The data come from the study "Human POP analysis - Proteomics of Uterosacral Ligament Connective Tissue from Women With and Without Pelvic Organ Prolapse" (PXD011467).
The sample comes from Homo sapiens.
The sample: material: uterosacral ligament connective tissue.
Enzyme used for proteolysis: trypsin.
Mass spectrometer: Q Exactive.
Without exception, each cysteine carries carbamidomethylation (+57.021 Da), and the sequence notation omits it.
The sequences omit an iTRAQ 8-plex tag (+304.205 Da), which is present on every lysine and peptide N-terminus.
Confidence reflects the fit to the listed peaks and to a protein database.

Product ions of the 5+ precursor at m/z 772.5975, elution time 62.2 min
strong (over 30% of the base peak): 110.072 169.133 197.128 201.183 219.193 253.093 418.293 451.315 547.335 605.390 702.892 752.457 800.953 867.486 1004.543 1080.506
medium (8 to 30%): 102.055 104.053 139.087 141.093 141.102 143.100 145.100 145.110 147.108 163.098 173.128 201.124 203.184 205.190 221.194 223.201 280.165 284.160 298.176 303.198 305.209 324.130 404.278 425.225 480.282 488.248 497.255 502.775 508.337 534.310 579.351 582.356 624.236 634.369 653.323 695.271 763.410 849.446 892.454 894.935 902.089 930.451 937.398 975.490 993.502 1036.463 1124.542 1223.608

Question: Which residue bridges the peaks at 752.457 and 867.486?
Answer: The separation is 115.029, consistent with aspartate (D) at residue mass 115.027.

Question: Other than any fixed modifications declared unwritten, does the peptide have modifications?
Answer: No modifications to list.

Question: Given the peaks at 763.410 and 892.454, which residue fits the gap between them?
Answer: Subtraction gives 129.044, which matches the residue mass of glutamate (E) (129.043).

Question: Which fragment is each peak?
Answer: 451.315 (y1); 508.337 (y2); 605.390 (y3); 303.198 (y3^2); 752.457 (y4); 867.486 (y5); 1004.543 (y6); 502.775 (y6^2); 702.892 (y10^2); 800.953 (y12^2); 418.293 (b1); 547.335 (b2); 634.369 (b3); 763.410 (b4); 892.454 (b5); 993.502 (b6); 1124.542 (b7); 1223.608 (b8); 894.935 (b13^2); 930.451 (b14^2); 1080.506 (b17^2); 975.490 (b6-H2O); 169.133 (VP-CO internal); 173.128 (VT-CO internal); 197.128 (VP internal); 201.124 (VT internal); 253.093 (HD internal); 280.165 (PVT-H2O internal); 298.176 (PVT internal); 324.130 (AHD internal); 102.055 (immonium E); 104.053 (immonium M); 110.072 (immonium H); 305.209 (cleaved tag)

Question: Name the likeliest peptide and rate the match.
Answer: LESEETMVLEAHDAQGDVPVTVTVHDFPGK (99%)

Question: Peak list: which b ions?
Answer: b1, b2, b3, b4, b5, b6, b7, b8, b13, b14 and b17.